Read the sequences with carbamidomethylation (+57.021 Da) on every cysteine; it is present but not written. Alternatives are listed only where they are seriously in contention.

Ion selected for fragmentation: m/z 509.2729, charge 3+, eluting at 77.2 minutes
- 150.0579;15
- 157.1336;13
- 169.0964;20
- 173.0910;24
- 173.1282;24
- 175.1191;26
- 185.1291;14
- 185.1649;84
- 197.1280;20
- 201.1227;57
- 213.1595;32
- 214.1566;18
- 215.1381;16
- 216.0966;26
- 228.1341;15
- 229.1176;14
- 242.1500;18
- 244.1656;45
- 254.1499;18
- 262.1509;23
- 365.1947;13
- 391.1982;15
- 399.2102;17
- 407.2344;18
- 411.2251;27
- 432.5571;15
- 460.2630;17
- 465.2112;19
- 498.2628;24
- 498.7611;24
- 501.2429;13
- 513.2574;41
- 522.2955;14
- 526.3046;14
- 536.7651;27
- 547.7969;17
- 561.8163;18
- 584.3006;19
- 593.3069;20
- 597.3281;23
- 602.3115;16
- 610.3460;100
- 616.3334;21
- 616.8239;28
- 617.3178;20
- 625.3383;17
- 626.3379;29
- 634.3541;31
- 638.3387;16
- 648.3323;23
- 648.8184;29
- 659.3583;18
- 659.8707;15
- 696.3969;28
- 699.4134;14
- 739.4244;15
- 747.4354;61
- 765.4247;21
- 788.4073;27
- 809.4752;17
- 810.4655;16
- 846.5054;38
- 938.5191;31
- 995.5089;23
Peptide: LVQLADM[Oxidation]LLNHSR (0.99)
Elemental formula: C65H112N20O20S
Cleavages seen: 10 of 12
Fragment assignments:
175.1191	y1 +R
262.1509	y2 +S
399.2102	y3 +H
513.2574	y4 +N
626.3379	y5 +L
739.4244	y6 +L
501.2429	y8++ +DM[Oxidation]
536.7651	y9++ +A
593.3069	y10++ +L
213.1595	b2 +LV
584.3006	y10-H2O++
648.3323	y11-H2O++
648.8184	y11-NH3++
185.1649	a2
365.1947	int. LNH

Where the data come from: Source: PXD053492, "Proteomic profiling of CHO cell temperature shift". Sample: Cricetulus griseus. Conditions of this sample: strain: CHO-K1 (monoclonal antibody producing); material: cells; medium: SFM-II; treatment: temperature shift to 31 °C. Enzymatic digestion was performed using trypsin. The mass spectrometer used was Orbitrap Eclipse, with HCD as the fragmentation method.